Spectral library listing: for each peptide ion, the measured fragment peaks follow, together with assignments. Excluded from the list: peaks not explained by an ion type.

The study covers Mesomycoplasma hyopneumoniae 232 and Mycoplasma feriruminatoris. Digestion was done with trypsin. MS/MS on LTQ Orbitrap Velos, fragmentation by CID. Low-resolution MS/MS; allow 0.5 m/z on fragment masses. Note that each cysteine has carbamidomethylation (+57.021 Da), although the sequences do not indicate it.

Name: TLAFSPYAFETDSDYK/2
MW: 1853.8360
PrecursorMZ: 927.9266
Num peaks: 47
286.13 4 b3
310.17 4 y2
405.31 3 a4
433.27 3 b4
492.26 3 a5
502.29 6 b5-18
503.30 3 b5-18+i
512.29 7 y4
520.17 7 b5
627.31 4 y5
668.53 27 y11(2+)
702.92 12 y12-18(2+)
711.93 19 y12(2+)
728.28 11 y6
729.37 4 y6+i
762.30 3 b7-18
776.51 9 y13-18(2+)
812.05 9 y14-18(2+)
821.04 14 y14(2+)
823.50 2 a8
833.42 9 b8-18
839.38 2 y7-18
851.42 4 b8
857.24 21 y7
858.30 8 y7+i
980.45 6 b9-18
981.44 4 b9-18+i
998.46 2 b9
1004.41 26 y8
1005.40 13 y8+i
1075.40 15 y9
1076.41 12 y9+i
1127.50 2 b10
1238.64 7 y10
1239.62 5 y10+i
1317.57 2 y11-18
1335.56 100 y11
1336.56 59 y11+i
1343.67 3 b12
1404.63 3 y12-18
1422.60 45 y12
1423.63 31 y12+i
1545.73 2 b14
1569.63 11 y13
1570.68 10 y13+i
1640.75 9 y14
1641.91 7 y14+i
Confidence in the match: confident

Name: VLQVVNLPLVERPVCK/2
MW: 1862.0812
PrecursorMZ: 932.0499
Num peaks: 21
440.40 7 b4
653.56 5 b6
659.49 7 y5
749.51 5 b7-17
762.12 9 y13(2+)
766.61 9 b7
767.50 5 b7+i
788.35 13 y6
789.34 4 y6+i
826.12 7 y14(2+)
882.67 7 y15(2+)
887.59 10 y7
888.51 5 y7+i
1097.69 100 y9
1098.70 41 y9+i
1210.80 14 y10
1211.78 7 y10+i
1324.80 25 y11
1325.88 12 y11+i
1423.86 17 y12
1424.95 8 y12+i
Confidence in the match: confident

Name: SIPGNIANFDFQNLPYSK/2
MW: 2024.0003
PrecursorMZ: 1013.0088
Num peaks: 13
494.17 11 y4
495.22 2 y4+i
607.32 1 y5
721.43 2 y6
904.19 7 y16-18(2+)
913.13 100 y16(2+)
1111.53 5 y9
1112.62 2 y9+i
1258.67 3 y10
1372.66 4 y11
1373.76 2 y11+i
1443.69 5 y12
1444.72 3 y12+i
Confidence in the match: confident

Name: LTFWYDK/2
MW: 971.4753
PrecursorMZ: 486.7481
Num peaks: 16
187.09 10 a2
215.07 20 b2
244.19 2 y2-18
334.17 2 a3
344.18 13 b3-18
362.20 3 b3
379.83 14 y5(2+)
425.13 13 y3
548.31 3 b4
611.31 23 y4
612.32 7 y4+i
758.35 100 y5
759.34 31 y5+i
826.44 3 b6
859.40 17 y6
860.44 6 y6+i
Confidence in the match: confident